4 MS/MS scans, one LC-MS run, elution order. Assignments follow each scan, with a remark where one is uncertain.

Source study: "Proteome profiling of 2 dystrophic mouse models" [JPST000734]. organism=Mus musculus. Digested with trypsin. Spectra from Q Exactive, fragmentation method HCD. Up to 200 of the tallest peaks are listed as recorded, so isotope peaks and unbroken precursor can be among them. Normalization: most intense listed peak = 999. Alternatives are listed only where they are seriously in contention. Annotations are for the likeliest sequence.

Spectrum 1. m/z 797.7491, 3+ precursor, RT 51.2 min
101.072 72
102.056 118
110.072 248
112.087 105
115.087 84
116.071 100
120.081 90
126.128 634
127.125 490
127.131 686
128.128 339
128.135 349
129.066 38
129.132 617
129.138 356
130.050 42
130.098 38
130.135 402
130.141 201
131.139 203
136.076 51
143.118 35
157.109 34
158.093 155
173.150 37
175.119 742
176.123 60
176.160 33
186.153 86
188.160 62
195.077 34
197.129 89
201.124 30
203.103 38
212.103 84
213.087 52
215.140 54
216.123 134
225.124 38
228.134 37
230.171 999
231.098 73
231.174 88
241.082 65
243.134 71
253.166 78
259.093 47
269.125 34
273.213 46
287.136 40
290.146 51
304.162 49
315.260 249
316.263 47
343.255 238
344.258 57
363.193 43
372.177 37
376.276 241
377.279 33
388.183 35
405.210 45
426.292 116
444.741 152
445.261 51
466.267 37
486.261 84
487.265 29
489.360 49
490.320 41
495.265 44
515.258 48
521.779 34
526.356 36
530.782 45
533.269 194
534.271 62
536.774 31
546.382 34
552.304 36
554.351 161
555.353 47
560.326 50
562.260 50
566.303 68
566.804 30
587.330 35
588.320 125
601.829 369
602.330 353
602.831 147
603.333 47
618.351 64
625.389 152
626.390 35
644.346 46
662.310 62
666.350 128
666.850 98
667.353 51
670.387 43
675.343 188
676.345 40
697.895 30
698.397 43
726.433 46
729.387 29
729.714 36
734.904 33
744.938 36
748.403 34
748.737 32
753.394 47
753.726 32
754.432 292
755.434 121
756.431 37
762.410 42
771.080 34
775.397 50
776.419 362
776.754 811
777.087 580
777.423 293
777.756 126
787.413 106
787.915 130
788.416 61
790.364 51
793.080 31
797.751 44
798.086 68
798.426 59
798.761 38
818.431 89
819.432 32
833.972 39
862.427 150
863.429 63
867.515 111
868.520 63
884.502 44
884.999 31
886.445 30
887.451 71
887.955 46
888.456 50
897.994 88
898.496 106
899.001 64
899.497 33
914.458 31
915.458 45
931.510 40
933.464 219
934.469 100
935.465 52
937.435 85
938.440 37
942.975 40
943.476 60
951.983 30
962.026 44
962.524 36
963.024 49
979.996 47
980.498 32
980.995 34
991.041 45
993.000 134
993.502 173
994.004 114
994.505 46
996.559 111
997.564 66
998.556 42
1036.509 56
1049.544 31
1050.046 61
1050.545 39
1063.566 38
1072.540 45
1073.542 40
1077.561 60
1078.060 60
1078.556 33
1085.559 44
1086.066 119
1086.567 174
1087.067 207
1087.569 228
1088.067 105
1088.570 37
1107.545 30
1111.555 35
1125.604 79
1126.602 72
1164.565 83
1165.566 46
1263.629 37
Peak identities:
m/z 101.072: immonium Q
m/z 102.056: immonium E
m/z 112.087: immonium R-NH3
m/z 126.128: tag reporter
m/z 127.125: tag reporter
m/z 127.131: tag reporter
m/z 128.128: tag reporter
m/z 128.135: tag reporter
m/z 129.132: tag reporter
m/z 129.138: tag reporter
m/z 130.135: tag reporter
m/z 130.141: tag reporter
m/z 131.139: tag reporter
m/z 157.109: y1-H2O
m/z 158.093: y1-NH3
m/z 175.119: y1
m/z 176.123: y1 13C
m/z 230.171: intact tag
m/z 231.174: intact tag 13C
m/z 287.136: y2-NH3
m/z 304.162: y2
m/z 315.260: a1
m/z 316.263: a1 13C
m/z 343.255: b1
m/z 344.258: b1 13C
m/z 372.177: int. EIE
m/z 388.183: y3-NH3
m/z 405.210: y3
m/z 426.292: b2-CH4SO
m/z 515.258: y4-H2O
m/z 533.269: y4
m/z 534.271: y4 13C
m/z 536.774: y9-NH3++
m/z 554.351: b3-CH4SO
m/z 555.353: b3-CH4SO 13C
m/z 601.829: y10++
m/z 602.330: y10++ 13C
m/z 602.831: y10++ 13C2
m/z 603.333: y10++ 13C3
m/z 618.351: b3
m/z 625.389: b4-CH4SO
m/z 626.390: b4-CH4SO 13C
m/z 662.310: y5
m/z 666.350: y11++
m/z 666.850: y11++ 13C
m/z 667.353: y11++ 13C2
m/z 754.432: b5-CH4SO
m/z 755.434: b5-CH4SO 13C
m/z 756.431: b5-CH4SO 13C2
m/z 775.397: y6
m/z 776.419: prec-CH4SO+++
m/z 776.754: prec-CH4SO+++ 13C
m/z 777.087: prec-CH4SO+++ 13C2
m/z 777.423: prec-CH4SO+++ 13C3
m/z 787.413: y13++
m/z 787.915: y13++ 13C
m/z 788.416: y13++ 13C2
m/z 797.751: prec+++
m/z 798.086: prec+++ 13C
m/z 798.426: prec+++ 13C2
m/z 798.761: prec+++ 13C3
m/z 818.431: b5
m/z 819.432: b5 13C
m/z 862.427: y7
m/z 863.429: y7 13C
m/z 867.515: b6-CH4SO
m/z 868.520: b6-CH4SO 13C
m/z 887.451: y15++
m/z 887.955: y15++ 13C
m/z 888.456: y15++ 13C2
m/z 915.458: y8-H2O
m/z 931.510: b6
m/z 933.464: y8
m/z 934.469: y8 13C
m/z 935.465: y8 13C2
m/z 942.975: y16-NH3++
m/z 943.476: y16-NH3++ 13C
m/z 996.559: b7-CH4SO
m/z 997.564: b7-CH4SO 13C
m/z 1072.540: y9-NH3
m/z 1073.542: y9-NH3 13C
m/z 1125.604: b8-CH4SO
m/z 1126.602: b8-CH4SO 13C
Proposed peptides: {"[TMT6plex]-LM[Oxidation]QAEIEELRASLEQTER": "99%"}
Molecular formula: C97[13C]4H172N27[15N]O36S | Share of listed intensity explained: 66% | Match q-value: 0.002 | Source protein: Myosin-4 (Myh4, Q5SX39) | Species: Mus musculus | Observed mass: 2390.225 Da

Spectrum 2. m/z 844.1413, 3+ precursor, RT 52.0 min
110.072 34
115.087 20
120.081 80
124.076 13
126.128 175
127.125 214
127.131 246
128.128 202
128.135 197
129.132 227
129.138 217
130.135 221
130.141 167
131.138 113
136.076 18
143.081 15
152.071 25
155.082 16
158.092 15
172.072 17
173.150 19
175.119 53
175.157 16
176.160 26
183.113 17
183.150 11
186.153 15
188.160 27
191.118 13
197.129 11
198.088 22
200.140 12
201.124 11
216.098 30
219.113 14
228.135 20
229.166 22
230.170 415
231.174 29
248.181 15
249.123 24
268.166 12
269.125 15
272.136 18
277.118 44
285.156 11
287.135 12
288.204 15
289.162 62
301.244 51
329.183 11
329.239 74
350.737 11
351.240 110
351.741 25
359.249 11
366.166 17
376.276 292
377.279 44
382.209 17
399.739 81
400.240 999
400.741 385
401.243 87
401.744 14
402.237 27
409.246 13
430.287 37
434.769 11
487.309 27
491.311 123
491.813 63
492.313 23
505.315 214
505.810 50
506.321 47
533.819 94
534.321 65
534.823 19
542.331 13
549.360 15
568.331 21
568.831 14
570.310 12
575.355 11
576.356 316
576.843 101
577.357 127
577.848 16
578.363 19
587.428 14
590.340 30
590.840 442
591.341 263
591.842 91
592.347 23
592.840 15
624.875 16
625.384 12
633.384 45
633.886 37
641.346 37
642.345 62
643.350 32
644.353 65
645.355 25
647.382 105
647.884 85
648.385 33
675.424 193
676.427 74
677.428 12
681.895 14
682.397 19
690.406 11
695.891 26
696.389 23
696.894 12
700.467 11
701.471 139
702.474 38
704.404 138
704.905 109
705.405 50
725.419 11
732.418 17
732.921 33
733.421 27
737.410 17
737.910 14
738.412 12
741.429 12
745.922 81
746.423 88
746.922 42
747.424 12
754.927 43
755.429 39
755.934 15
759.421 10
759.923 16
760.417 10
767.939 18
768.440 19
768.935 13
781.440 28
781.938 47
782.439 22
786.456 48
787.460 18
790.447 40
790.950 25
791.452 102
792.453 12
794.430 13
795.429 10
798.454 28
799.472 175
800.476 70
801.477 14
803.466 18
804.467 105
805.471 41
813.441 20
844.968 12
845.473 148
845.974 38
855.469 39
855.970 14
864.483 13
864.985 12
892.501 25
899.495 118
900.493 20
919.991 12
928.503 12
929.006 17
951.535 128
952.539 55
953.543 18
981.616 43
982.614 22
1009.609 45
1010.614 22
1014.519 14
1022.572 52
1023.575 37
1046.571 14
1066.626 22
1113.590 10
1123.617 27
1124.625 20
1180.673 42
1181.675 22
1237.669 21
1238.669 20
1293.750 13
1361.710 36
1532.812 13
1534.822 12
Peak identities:
m/z 120.081: immonium F
m/z 126.128: tag reporter
m/z 127.125: tag reporter
m/z 127.131: tag reporter
m/z 128.128: tag reporter
m/z 128.135: tag reporter
m/z 129.132: tag reporter
m/z 129.138: tag reporter
m/z 130.135: tag reporter
m/z 130.141: tag reporter
m/z 131.138: tag reporter
m/z 172.072: int. GN
m/z 191.118: int. AF-CO
m/z 198.088: int. NT-H2O
m/z 200.140: int. NL-CO
m/z 216.098: int. NT
m/z 219.113: int. AF
m/z 228.135: int. NL
m/z 230.170: intact tag
m/z 231.174: intact tag 13C
m/z 249.123: int. FE-CO
m/z 268.166: int. PIG
m/z 269.125: int. NTA-H2O
m/z 277.118: int. FE
m/z 285.156: int. IGN
m/z 287.135: int. NTA
m/z 329.183: int. LNT
m/z 359.249: y1-NH3
m/z 376.276: y1
m/z 377.279: y1 13C
m/z 382.209: int. PIGN
m/z 400.240: b3++
m/z 400.741: b3++ 13C
m/z 401.243: b3++ 13C2
m/z 401.744: b3++ 13C3
m/z 487.309: y2-H2O
m/z 505.315: y2
m/z 506.321: y2 13C
m/z 533.819: b6++
m/z 534.321: b6++ 13C
m/z 534.823: b6++ 13C2
m/z 576.356: y3
m/z 577.357: y3 13C
m/z 578.363: y3 13C2
m/z 587.428: b1
m/z 590.840: b7++
m/z 591.341: b7++ 13C
m/z 591.842: b7++ 13C2
m/z 592.347: b7++ 13C3
m/z 647.382: b8++
m/z 647.884: b8++ 13C
m/z 648.385: b8++ 13C2
m/z 675.424: y4
m/z 676.427: y4 13C
m/z 677.428: y4 13C2
m/z 695.891: b9-NH3++
m/z 696.389: b9-NH3++ 13C
m/z 696.894: b9-NH3++ 13C2
m/z 704.404: b9++
m/z 704.905: b9++ 13C
m/z 705.405: b9++ 13C2
m/z 745.922: b10-H2O++
m/z 746.423: b10-H2O++ 13C
m/z 746.922: b10-H2O++ 13C2
m/z 747.424: b10-H2O++ 13C3
m/z 754.927: b10++
m/z 755.429: b10++ 13C
m/z 755.934: b10++ 13C2
m/z 781.440: b11-H2O++
m/z 781.938: b11-NH3++
m/z 782.439: b11-NH3++ 13C
m/z 786.456: y5-H2O
m/z 787.460: y5-H2O 13C
m/z 790.447: b11++
m/z 790.950: b11++ 13C
m/z 799.472: b3
m/z 800.476: b3 13C
m/z 801.477: b3 13C2
m/z 804.467: y5
m/z 805.471: y5 13C
m/z 855.469: b12-NH3++
m/z 855.970: b12-NH3++ 13C
m/z 919.991: b13-NH3++
m/z 928.503: b13++
m/z 929.006: b13++ 13C
m/z 951.535: y6
m/z 952.539: y6 13C
m/z 953.543: y6 13C2
m/z 981.616: a5
m/z 982.614: a5 13C
m/z 1009.609: b5
m/z 1010.614: b5 13C
m/z 1022.572: y7
m/z 1023.575: y7 13C
m/z 1066.626: b6
m/z 1123.617: y8
m/z 1124.625: y8 13C
m/z 1180.673: b7
m/z 1181.675: b7 13C
m/z 1237.669: y9
m/z 1238.669: y9 13C
m/z 1293.750: b8
Proposed peptides: {"[TMT6plex]-K[TMT6plex]D[Dehydrated]DPIGNLNTAFEVAEK[TMT6plex]": "45%", "[TMT6plex]-K[TMT6plex]DD[Dehydrated]PIGNLNTAFEVAEK[TMT6plex]": "45%"}
Source protein: Alpha-actinin-3 (Actn3, O88990) | Species: Mus musculus | Observed mass: 2529.402 Da

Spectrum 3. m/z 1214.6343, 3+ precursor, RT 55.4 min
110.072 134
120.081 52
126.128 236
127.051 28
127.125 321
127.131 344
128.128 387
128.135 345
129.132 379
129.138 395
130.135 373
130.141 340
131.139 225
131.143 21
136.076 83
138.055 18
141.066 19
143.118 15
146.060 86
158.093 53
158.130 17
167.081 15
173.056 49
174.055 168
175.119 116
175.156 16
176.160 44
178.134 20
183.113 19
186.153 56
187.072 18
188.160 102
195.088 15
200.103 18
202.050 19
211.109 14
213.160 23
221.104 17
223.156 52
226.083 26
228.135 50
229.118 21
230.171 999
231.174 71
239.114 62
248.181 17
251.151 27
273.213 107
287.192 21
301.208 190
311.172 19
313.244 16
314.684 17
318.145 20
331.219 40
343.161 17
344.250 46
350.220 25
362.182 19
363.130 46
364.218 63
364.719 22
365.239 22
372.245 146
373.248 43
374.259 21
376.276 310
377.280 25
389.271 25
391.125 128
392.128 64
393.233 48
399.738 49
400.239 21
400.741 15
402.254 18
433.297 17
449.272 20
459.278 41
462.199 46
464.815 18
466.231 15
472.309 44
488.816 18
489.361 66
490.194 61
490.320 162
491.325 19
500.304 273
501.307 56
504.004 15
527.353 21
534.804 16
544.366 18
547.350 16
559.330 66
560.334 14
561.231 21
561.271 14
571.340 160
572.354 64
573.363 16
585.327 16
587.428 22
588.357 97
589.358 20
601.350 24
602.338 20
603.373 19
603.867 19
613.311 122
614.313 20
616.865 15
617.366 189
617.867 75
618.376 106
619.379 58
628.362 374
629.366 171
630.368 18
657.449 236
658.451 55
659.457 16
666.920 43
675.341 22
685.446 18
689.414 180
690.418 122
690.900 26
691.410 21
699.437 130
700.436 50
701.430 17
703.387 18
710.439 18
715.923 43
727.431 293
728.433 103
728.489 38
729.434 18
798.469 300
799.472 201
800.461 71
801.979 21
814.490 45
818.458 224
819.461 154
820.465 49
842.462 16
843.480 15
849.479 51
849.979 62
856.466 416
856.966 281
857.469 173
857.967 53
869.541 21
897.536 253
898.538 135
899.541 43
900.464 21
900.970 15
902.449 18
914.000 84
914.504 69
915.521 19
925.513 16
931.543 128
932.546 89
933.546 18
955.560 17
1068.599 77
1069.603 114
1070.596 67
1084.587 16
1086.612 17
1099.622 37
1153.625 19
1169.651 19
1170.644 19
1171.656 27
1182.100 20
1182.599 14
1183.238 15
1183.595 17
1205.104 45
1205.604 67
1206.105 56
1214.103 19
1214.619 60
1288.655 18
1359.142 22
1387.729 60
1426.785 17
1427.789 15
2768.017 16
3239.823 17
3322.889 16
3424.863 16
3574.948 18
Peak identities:
m/z 110.072: immonium H
m/z 126.128: tag reporter
m/z 127.125: tag reporter
m/z 127.131: tag reporter
m/z 128.128: tag reporter
m/z 128.135: tag reporter
m/z 129.132: tag reporter
m/z 129.138: tag reporter
m/z 130.135: tag reporter
m/z 130.141: tag reporter
m/z 131.139: tag reporter
m/z 131.143: tag reporter
m/z 230.171: intact tag
m/z 231.174: intact tag 13C
m/z 273.213: a1
m/z 301.208: b1
m/z 376.276: y1
m/z 377.280: y1 13C
m/z 472.309: y2-H2O
m/z 490.320: y2
m/z 491.325: y2 13C
m/z 534.804: y7++
m/z 585.327: y8++
m/z 601.350: y3-NH3
m/z 689.414: y4
m/z 690.418: y4 13C
m/z 818.458: y5
m/z 819.461: y5 13C
m/z 820.465: y5 13C2
m/z 931.543: y6
m/z 932.546: y6 13C
m/z 933.546: y6 13C2
m/z 1068.599: y7
m/z 1169.651: y8
m/z 1170.644: y8 13C
Proposed peptides: {"[TMT6plex]-AQSQLSQGDLVVAIDGVNTDTMTHLEAQNK[TMT6plex]": "90%"}
Molecular formula: C148[13C]8H259N41[15N]2O54S | Share of listed intensity explained: 42% | Source protein: LIM domain-binding protein 3 (Ldb3, Q9JKS4) | Species: Mus musculus | Observed mass: 3640.881 Da

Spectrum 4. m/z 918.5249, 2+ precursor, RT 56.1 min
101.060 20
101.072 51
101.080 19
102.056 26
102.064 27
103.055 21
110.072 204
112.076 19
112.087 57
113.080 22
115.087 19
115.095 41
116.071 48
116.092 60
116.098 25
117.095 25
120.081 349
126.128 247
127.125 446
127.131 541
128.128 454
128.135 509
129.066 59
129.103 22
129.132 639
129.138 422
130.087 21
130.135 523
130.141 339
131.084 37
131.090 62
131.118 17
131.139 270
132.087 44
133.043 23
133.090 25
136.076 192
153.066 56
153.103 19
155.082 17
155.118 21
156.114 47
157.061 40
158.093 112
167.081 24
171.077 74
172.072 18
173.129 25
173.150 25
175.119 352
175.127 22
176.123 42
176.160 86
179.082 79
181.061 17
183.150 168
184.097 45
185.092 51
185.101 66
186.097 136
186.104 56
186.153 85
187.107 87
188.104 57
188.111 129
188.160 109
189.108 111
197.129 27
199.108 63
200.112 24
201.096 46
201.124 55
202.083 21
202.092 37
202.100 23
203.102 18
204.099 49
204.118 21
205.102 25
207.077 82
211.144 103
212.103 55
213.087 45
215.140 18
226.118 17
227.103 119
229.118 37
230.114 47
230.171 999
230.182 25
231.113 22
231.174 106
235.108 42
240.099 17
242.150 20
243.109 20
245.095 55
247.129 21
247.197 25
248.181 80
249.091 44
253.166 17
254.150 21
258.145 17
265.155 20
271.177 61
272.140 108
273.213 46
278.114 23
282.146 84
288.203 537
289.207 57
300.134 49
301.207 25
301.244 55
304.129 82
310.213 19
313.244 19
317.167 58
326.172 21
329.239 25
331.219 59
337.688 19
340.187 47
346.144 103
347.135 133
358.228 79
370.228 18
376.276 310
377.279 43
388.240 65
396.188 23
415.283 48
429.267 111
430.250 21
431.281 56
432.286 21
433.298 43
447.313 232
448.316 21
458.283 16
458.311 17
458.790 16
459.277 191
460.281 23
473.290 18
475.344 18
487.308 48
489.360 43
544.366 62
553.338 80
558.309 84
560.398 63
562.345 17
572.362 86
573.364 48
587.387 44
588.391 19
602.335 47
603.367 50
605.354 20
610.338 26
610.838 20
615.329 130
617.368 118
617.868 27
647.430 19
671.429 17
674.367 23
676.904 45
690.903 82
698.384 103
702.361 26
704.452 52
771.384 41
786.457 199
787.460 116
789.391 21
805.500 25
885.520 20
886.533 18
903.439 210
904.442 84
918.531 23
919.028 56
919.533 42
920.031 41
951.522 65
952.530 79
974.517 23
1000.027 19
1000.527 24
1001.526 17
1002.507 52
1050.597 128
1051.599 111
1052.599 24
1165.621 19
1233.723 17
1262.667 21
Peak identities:
m/z 102.056: immonium E
m/z 112.087: immonium R-NH3
m/z 126.128: tag reporter
m/z 127.125: tag reporter
m/z 127.131: tag reporter
m/z 128.128: tag reporter
m/z 128.135: tag reporter
m/z 129.132: tag reporter
m/z 129.138: tag reporter
m/z 130.135: tag reporter
m/z 130.141: tag reporter
m/z 131.139: tag reporter
m/z 158.093: y1-NH3
m/z 175.119: y1
m/z 176.123: y1 13C
m/z 230.171: intact tag
m/z 231.174: intact tag 13C
m/z 331.219: b1
m/z 370.228: b2-H2O
m/z 388.240: b2
m/z 431.281: a3
m/z 432.286: a3 13C
m/z 458.311: y4
m/z 459.277: b3
m/z 460.281: b3 13C
m/z 544.366: a4
m/z 572.362: b4
m/z 573.364: b4 13C
m/z 671.429: b5
m/z 698.384: y6
m/z 786.457: b6
m/z 787.460: b6 13C
m/z 885.520: b7
m/z 918.531: prec++
m/z 951.522: y9
m/z 1050.597: y10
m/z 1051.599: y10 13C
m/z 1052.599: y10 13C2
m/z 1165.621: y11
Proposed peptides: {"[TMT6plex]-TGAIVDVPVGE[Dehydrated]ELLGR": "20%", "[TMT6plex]-TGAIVDVPVGEE[Dehydrated]LLGR": "20%"}
Observed mass: 1835.035 Da